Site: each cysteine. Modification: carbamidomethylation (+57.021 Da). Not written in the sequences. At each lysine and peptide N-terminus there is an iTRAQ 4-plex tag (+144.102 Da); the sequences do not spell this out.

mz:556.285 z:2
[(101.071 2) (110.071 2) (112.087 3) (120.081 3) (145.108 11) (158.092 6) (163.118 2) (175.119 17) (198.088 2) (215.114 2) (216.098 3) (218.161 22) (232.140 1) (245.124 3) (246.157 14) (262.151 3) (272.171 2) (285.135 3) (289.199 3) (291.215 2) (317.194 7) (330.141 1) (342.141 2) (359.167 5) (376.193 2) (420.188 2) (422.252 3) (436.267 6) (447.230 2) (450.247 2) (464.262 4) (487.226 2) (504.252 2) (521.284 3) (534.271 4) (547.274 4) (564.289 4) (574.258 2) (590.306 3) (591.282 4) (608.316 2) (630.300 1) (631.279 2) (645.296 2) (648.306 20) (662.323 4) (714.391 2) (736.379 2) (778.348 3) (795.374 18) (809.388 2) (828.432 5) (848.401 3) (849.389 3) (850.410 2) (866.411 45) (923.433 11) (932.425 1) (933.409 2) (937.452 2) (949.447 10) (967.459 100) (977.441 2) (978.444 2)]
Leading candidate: TAFGSQNSR, 99%
Modified residues: only the fixed ones | Chemical formula: C43[13C]3H74N15[15N]O16 | Monoisotopic mass: 1110.5540 Da | Explained intensity: 58% | Cleavages seen: 8 of 8 | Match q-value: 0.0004 | Source protein: Solute carrier family 22 member 14 (Slc22a14, Q497L9) | Measured neutral mass: 1110.555 Da | Order not shown by the fragments: none
Fragment matches: 101.071 (immonium Q); 112.087 (immonium R-NH3); 120.081 (immonium F); 145.108 (tag ion); 158.092 (y1-NH3); 175.119 (y1); 198.088 (internal SQ-H2O); 216.098 (internal SQ); 218.161 (a1); 245.124 (y2-NH3); 246.157 (b1); 262.151 (y2); 289.199 (a2); 317.194 (b2); 330.141 (internal SQN); 359.167 (y3-NH3); 376.193 (y3); 420.188 (internal FGSQ); 436.267 (a3); 464.262 (b3); 487.226 (y4-NH3); 504.252 (y4); 521.284 (b4); 547.274 (prec-H2O++); 574.258 (y5-NH3); 590.306 (b5-H2O); 591.282 (y5); 608.316 (b5); 630.300 (y6-H2O); 631.279 (y6-NH3); 648.306 (y6); 736.379 (b6); 778.348 (y7-NH3); 795.374 (y7); 848.401 (y8-H2O); 849.389 (y8-NH3); 850.410 (b7); 866.411 (y8); 937.452 (b8)

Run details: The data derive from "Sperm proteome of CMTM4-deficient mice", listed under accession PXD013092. Taxonomy: Mus musculus. Sample conditions: material: sperm; itraq mix: Cmtm4 knockout and wild type. The enzyme used for digestion was trypsin. Instrument | Q Exactive.